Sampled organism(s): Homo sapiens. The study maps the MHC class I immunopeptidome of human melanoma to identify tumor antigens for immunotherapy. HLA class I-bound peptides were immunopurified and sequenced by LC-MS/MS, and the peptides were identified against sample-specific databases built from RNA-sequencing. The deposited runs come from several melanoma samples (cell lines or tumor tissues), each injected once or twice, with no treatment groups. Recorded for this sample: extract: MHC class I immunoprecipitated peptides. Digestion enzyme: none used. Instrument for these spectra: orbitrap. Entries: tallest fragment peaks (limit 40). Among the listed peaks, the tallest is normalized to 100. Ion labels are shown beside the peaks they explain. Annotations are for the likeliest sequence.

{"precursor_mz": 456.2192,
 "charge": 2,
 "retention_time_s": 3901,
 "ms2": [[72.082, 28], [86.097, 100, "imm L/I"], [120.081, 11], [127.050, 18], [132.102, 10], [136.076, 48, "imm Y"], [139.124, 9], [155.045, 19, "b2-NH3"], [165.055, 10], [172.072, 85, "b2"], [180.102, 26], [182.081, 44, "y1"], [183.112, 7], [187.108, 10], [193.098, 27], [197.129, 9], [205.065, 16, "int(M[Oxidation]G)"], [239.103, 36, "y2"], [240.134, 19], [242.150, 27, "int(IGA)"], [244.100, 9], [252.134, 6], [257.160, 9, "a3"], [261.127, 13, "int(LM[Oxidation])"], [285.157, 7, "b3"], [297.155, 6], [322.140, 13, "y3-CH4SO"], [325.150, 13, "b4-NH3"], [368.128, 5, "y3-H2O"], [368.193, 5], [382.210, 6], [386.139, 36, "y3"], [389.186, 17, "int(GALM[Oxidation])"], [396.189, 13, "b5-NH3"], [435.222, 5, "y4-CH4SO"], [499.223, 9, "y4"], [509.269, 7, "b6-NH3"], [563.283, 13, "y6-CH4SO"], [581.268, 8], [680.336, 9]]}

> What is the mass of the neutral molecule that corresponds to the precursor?
By the relation M = (m/z − 1.00728) × 2, M is 910.424 Da.

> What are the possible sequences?
GNIGALM[Oxidation]GY
Confidence: 99%
Alternatives: none in contention

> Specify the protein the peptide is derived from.
Interferon alpha-inducible protein 6 (IFI6, P09912), residues 109 to 117.

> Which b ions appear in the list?
b2 and b3.

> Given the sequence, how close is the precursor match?
We calculate m/z 456.2182, so the error is +2.2 ppm.

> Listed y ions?
y1, y2, y3 and y4.